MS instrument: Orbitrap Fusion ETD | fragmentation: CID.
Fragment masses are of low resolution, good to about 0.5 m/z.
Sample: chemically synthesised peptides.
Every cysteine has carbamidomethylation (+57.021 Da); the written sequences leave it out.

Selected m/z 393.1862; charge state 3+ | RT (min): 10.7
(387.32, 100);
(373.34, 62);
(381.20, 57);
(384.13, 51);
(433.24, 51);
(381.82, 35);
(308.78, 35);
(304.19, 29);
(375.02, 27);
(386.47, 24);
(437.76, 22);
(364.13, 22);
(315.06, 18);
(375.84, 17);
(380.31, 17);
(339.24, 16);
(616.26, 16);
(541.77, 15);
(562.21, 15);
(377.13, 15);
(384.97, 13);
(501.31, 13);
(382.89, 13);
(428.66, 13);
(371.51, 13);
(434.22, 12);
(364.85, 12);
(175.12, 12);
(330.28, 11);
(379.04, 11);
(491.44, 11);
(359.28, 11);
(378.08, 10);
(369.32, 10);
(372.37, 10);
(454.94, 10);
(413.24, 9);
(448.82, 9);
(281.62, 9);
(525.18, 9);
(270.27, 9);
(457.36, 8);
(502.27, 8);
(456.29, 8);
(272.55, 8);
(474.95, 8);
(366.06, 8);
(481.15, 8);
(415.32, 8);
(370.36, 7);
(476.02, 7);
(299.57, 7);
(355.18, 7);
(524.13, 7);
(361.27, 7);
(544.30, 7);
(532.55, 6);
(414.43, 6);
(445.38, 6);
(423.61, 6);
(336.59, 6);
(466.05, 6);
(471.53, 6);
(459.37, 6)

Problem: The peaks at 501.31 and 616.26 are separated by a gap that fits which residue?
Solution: A difference of 114.95 is observed; it matches aspartate (D), residue mass 115.03.

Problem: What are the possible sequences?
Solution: LRSGSDEEER (prob. 0.99)

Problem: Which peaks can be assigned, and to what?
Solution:
175.12	y1
304.19	y2
433.24	y3
562.21	y4
454.94	y8²⁺
270.27	b2
501.31	b5
616.26	b6
308.78	b6²⁺
373.34	b7²⁺
437.76	b8²⁺
544.30	y4-H2O
339.24	b3-H2O or y5²⁺
387.32	p-H2O³⁺
434.22	y3 13C

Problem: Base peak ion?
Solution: The peak at m/z 387.32 is p-H2O³⁺: the whole peptide after loss of water.

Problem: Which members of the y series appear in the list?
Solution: y1, y2, y3, y4 and y8.

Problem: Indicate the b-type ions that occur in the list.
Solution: b2, b5, b6, b7 and b8.